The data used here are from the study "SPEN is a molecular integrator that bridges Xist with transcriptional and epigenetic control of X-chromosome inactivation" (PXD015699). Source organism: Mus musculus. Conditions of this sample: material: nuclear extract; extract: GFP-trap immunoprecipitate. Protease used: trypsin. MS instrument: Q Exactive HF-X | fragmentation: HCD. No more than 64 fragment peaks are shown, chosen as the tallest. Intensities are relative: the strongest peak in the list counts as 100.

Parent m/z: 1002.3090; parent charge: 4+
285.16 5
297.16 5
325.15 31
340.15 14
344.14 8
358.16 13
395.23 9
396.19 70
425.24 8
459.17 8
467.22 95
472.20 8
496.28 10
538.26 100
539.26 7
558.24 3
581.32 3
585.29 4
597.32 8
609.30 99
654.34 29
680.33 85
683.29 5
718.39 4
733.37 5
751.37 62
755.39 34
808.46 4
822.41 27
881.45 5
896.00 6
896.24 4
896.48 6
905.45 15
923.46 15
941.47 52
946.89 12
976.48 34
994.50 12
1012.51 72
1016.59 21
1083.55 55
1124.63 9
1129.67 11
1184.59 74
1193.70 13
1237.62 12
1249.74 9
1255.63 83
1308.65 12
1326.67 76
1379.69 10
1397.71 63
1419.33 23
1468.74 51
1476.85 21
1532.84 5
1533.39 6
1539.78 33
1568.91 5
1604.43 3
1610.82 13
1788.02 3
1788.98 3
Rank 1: EIDIDDVAAINPELLQLLPLRPKDSLPLQENVTVPK [0.60]
Precursor neutral mass: 4005.207 Da
Fragment assignments: b3-H2O (340.15); b3 (358.16); b6-H2O (683.29); y8-H2O (896.48); y10 (1124.63); y22(2+) (1249.74); y25(2+) (1419.33)